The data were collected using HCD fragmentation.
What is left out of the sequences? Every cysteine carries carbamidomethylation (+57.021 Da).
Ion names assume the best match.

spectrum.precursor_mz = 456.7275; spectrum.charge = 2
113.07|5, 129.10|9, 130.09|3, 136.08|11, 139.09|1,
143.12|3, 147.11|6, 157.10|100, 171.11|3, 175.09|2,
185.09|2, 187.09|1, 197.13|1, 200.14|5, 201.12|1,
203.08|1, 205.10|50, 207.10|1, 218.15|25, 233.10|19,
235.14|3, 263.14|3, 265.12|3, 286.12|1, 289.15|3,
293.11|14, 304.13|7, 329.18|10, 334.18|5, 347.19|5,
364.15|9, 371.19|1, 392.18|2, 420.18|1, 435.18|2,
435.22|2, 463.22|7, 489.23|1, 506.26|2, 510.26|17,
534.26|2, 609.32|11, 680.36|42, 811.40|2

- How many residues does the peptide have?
  8 residues.

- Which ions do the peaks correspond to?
  - y1+, 147.11
- y2+, 218.15
- y3+, 347.19
- y4+, 510.26
- y5+, 609.32
- y6+, 680.36
- y7+, 811.40
- b2+, 233.10
- b3+, 304.13
- y1-H2O+, 129.10
- y1-NH3+, 130.09
- y2-H2O+, 200.14
- y2-NH3+, 201.12
- y3-H2O+, 329.18
- b3-H2O+, 286.12
- a2+, 205.10
- AV-CO internal, 143.12
- AV internal, 171.11
- MA-CO internal, 175.09
- MA internal, 203.08
- VY-CO internal, 235.14
- VY internal, 263.14
- YE-CO internal, 265.12
- YE internal, 293.11
- AVY internal, 334.18
- YEA internal, 364.15
- VYE internal, 392.18
- AVYE internal, 463.22
- imm. Y, 136.08

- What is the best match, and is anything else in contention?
  - TMAVYEAK - 0.99